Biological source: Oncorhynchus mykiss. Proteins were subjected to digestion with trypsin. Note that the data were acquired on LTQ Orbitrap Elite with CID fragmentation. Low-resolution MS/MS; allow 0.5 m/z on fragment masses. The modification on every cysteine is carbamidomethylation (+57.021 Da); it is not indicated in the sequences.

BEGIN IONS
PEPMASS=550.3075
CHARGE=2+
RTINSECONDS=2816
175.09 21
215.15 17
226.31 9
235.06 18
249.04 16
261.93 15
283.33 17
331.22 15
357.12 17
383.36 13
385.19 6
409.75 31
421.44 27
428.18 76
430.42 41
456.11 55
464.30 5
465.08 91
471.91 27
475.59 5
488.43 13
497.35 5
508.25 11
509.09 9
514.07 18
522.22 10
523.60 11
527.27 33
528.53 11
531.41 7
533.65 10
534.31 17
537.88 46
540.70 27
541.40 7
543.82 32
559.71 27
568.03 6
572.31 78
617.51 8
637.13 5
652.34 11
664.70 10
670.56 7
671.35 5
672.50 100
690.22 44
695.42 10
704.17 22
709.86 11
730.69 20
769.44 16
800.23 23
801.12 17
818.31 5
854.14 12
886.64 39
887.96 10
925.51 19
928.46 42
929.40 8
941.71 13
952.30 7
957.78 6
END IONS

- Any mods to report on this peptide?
  No modification to report.

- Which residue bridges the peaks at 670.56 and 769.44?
  For a gap of 98.88, the match is valine (V), with residue mass 99.07.

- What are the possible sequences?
  AAADVLEVGVR - confident, 99%

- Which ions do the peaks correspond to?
  * 175.09 = y1
* 331.22 = y3
* 430.42 = y4
* 672.50 = y6
* 886.64 = y8
* 957.78 = y9
* 428.18 = b5
* 670.56 = b7
* 769.44 = b8
* 925.51 = b10
* 652.34 = b7-18

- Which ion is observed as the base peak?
  Assignment for m/z 672.50: y6, i.e. the last 6 residues (LEVGVR), charge 1+.

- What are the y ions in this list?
  y1, y3, y4, y6, y8 and y9.